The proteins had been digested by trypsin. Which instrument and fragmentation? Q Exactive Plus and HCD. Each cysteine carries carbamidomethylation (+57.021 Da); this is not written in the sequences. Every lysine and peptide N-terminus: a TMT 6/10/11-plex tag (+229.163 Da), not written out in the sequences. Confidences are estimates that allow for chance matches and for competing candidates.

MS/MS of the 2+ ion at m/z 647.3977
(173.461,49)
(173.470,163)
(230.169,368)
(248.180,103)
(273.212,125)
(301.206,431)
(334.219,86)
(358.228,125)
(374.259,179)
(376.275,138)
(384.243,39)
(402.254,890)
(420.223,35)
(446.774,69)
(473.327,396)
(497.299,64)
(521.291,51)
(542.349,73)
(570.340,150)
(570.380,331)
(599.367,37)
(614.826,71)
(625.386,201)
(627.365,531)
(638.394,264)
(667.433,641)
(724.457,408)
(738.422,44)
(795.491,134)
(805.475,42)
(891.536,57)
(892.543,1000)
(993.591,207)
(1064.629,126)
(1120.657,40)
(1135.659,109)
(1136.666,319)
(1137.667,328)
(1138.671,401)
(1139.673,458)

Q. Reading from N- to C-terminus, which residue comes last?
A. It is lysine (K).

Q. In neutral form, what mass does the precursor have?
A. In daltons, 1292.781, from (m/z − 1.00728) × 2.

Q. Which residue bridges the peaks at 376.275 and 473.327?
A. The gap comes to 97.052. The residue that fits is proline (P), residue mass 97.053.

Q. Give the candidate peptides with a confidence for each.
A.
1) ATPAGPPPK | 99%

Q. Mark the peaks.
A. 230.169 -> tag ion; 273.212 -> a1; 301.206 -> b1; 334.219 -> y4 2+; 374.259 -> a2; 376.275 -> y1; 384.243 -> b2-H2O; 402.254 -> b2; 420.223 -> int(PAGPP); 446.774 -> y7 2+; 473.327 -> y2; 497.299 -> y8 2+; 542.349 -> a4; 570.340 -> b4; 570.380 -> y3; 599.367 -> a5; 627.365 -> b5; 638.394 -> p-H2O 2+; 667.433 -> y4; 724.457 -> y5; 795.491 -> y6; 892.543 -> y7; 993.591 -> y8

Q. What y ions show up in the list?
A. y1, y2, y3, y4, y5, y6, y7 and y8.

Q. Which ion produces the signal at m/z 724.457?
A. At m/z 724.457 the ion is y5, which denotes the last 5 residues (GPPPK), charge 1+.